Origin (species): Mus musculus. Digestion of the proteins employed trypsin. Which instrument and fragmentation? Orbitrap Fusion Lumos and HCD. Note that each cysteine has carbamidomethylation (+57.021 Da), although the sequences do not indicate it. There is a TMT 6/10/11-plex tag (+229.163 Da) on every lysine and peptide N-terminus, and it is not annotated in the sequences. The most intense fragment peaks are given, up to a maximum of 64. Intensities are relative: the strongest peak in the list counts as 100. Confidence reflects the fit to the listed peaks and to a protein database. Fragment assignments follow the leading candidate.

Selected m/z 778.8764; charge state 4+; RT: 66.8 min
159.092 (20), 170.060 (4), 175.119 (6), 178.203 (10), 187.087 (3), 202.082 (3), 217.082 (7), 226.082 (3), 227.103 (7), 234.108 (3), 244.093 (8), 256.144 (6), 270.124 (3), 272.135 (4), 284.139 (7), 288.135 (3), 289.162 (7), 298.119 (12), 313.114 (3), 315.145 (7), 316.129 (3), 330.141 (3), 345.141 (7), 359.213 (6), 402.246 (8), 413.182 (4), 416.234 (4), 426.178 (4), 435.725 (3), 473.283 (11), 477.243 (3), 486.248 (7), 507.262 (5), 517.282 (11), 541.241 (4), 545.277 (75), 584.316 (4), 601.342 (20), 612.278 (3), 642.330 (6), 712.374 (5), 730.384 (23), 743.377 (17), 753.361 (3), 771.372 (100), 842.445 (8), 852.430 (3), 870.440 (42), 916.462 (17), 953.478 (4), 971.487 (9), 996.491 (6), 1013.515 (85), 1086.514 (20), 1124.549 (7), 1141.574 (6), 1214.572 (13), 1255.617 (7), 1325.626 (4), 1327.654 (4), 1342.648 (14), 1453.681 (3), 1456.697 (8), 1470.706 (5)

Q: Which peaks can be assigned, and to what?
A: y1 +R = 175.119; y2 +N = 289.162; y3 +L = 402.246; y4 +A = 473.283; y5 +Q = 601.342; y6 +E = 730.384; y7 +W = 916.462; y8 +P = 1013.515; y8^2 = 507.262; y9 +Q = 1141.574; y10 +N = 1255.617; y11 +S = 1342.648; y12 +Q = 1470.706; b1 +E = 359.213; b2 +G = 416.234; b3 +E = 545.277; b4 +P = 642.330; b5 +E = 771.372; b6 +V = 870.440; b7 +T = 971.487; b8 +D = 1086.514; b9 +Q = 1214.572; b10 +L = 1327.654; b11 +E = 1456.697; y2-17 = 272.135; y5-17 = 584.316; y6-18 = 712.374; y8-17 = 996.491; y9-17 = 1124.549; y11-17 = 1325.626; y12-17 = 1453.681; b5-18 = 753.361; b6-18 = 852.430; b7-18 = 953.478; a3 = 517.282; a5 = 743.377; a6 = 842.445; SN internal = 202.082; TD internal = 217.082; EP internal = 227.103; DQ internal = 244.093; PW-28 internal = 256.144; PW internal = 284.139; EW-28 internal = 288.135; EW-18 internal = 298.119; WQ internal = 315.145; EW internal = 316.129; QSN internal = 330.141; TDQ internal = 345.141; PWE internal = 413.182; QPWE internal = 541.241; PWEQA internal = 612.278; W immonium = 159.092

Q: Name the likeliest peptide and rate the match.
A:
  EGEPEVTDQLEWQSNQPWEQALNR - 99%

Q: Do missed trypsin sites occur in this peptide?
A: Count: 0.

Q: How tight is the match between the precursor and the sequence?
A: Computed m/z 778.8757, giving +0.9 ppm error.

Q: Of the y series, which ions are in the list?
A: y1, y2, y3, y4, y5, y6, y7, y8, y9, y10, y11 and y12.

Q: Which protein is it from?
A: Apolipoprotein E (Apoe, P08226), residues 19 to 42.